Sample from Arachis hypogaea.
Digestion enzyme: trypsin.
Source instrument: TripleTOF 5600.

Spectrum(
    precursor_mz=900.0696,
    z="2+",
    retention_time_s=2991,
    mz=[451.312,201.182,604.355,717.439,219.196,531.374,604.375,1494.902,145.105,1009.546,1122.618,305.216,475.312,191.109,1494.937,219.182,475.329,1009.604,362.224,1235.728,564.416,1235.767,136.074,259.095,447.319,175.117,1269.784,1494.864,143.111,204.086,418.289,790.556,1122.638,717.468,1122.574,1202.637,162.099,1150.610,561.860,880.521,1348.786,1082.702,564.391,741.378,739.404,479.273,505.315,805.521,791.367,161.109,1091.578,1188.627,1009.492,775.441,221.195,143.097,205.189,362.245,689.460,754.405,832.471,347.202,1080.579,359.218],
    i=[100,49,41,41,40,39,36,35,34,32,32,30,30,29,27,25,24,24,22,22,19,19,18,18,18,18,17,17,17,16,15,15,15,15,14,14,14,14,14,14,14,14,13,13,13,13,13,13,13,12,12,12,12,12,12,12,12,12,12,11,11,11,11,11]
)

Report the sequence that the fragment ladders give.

The precursor ion (m/z 900.0696, charge 2+) has a neutral mass of 1798.125 Da.

We read the y series from the C-terminus, starting from water plus a proton (19.018):
y1 451.312: +432.294 = K(+304.21)
y2 564.391: +113.079 = L/I
y4 790.556: +226.165 = perhaps L/I + L/I
Gap between the last y ion and the whole peptide (MH+): 1008.58 = a gap (residues unknown)

b series, read from the N-terminus, starting from a proton (1.007):
b1 362.224: +361.217 = G with the terminal +304.21
b2 475.312: +113.088 = L/I
b3 604.355: +129.043 = E
b4 717.439: +113.084 = L/I
b5 880.521: +163.082 = Y
b6 1009.546: +129.025 = E
b7 1122.638: +113.092 = L/I
b8 1235.728: +113.090 = L/I
The gap from the last b ion to the whole peptide (MH+, less water) is 545.39, which corresponds to possibly K(+304.21) + L/I (order not shown)

Peptide matched to the spectrum: (+304.21)-GIEIYELIIK(+304.21), computed mass 1798.107 Da. The steps do not tell L from I, so the letters chosen there are not shown by the ladders.

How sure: very high
Assignments: 136.074 is imm Y | 362.224 is b(1) | 447.319 is a(2) | 451.312 is y(1) | 475.312 is b(2) | 564.391 is y(2) | 604.355 is b(3) | 717.439 is b(4) | 790.556 is y(4) | 880.521 is b(5) | 1009.546 is b(6) | 1122.638 is b(7) | 1235.728 is b(8) | 1348.786 is b(9)